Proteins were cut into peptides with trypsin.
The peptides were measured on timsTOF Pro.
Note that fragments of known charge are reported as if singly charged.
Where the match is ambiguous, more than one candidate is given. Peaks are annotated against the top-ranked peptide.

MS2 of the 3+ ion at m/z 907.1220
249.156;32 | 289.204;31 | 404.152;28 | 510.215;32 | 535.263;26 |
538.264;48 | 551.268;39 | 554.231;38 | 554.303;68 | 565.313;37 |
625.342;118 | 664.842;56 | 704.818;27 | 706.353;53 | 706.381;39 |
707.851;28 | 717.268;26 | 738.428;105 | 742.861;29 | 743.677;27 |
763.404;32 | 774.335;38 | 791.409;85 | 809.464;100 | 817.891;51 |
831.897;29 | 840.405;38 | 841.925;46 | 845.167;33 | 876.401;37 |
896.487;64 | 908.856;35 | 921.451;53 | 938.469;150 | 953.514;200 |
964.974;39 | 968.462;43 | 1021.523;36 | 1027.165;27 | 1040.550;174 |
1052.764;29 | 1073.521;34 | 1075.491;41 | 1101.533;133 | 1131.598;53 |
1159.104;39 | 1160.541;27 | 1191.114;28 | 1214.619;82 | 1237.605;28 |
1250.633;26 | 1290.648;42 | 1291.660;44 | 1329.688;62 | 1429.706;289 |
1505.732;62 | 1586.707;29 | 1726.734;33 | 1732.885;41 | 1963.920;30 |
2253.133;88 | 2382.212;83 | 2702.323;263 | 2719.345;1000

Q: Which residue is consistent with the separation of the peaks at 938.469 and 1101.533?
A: Observed difference: 163.064. Matching residue: tyrosine (Y). Residue mass: 163.063.

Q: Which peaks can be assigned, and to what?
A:
| m/z | ion |
|---|---|
| 554.303 | y4 |
| 625.342 | y5 +A |
| 738.428 | y6 +I |
| 809.464 | y7 +A |
| 896.487 | y8 +S |
| 953.514 | y9 +G |
| 1040.550 | y10 +S |
| 1290.648 | y12 +YS |
| 1505.732 | y14 +NT |
| 964.974 | y17^2 +FYL |
| 1021.523 | y18^2 +L |
| 1191.114 | y21^2 +PEI |
| 791.409 | b7 |
| 938.469 | b8 +F |
| 1101.533 | b9 +Y |
| 551.268 | b9^2 |
| 1214.619 | b10 +L |
| 664.842 | b11^2 +N |
| 1429.706 | b12 +T |
| 840.405 | b14^2 +YS |
| 1250.633 | y22-H2O^2 |
| 921.451 | b8-NH3 |
| 706.353 | b12-H2O^2 |
| 831.897 | b14-NH3^2 |
| 1963.920 | b18-H2O |
| 763.404 | a7 |
| 2719.345 | precursor |
| 538.264 | int. FYLN |
| 1291.660 | y12+i |

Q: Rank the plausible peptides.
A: SNHPEILFYLNTYSSGSAIAEHLR (near certain, 99%)

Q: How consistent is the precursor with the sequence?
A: A theoretical m/z of 907.1207 puts the error at +1.5 ppm.

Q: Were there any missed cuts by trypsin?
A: Count: 0.